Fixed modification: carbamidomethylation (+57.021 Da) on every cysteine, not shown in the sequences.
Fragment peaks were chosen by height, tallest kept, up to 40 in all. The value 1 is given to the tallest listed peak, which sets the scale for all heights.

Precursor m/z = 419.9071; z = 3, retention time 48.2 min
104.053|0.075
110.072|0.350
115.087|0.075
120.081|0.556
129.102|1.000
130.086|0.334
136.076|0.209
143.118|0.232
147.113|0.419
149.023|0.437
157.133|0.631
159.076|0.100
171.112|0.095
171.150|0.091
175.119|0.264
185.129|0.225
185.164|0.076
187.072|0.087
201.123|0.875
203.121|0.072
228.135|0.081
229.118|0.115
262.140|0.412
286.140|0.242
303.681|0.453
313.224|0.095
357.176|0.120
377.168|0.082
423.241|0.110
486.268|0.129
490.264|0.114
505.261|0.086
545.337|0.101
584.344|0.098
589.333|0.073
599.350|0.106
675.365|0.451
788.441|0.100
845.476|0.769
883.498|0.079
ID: LADLGLGLKN(+0.98)DK - near certain, 99%
Elemental formula: C55H96N14O19
Mass error: +1.5 ppm
Bond coverage: 7 of 11
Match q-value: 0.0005
Protein's organism: Streptococcus mutans
Order not fixed by the main ion series: L1-A2, D3-L4, G5-L6, G7-L8
Fragment assignments:
m/z 147.113: y1
m/z 262.140: y2
m/z 377.168: y3
m/z 505.261: y4
m/z 675.365: y6
m/z 845.476: y8
m/z 423.241: y8++
m/z 185.129: b2
m/z 129.102: y1-H2O
m/z 130.086: y1-NH3
m/z 157.133: a2
m/z 228.135: int. GLG
m/z 286.140: int. DLG
m/z 357.176: int. ADLG

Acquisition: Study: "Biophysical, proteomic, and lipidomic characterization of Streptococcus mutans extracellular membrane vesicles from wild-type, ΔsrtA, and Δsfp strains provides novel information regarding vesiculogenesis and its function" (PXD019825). Sample from Streptococcus mutans serotype C. Sample details: material: cytoplasmic membrane; medium: Terleckyj defined medium; genotype: wild type. Enzyme used for proteolysis: trypsin. Source instrument: Q Exactive HF.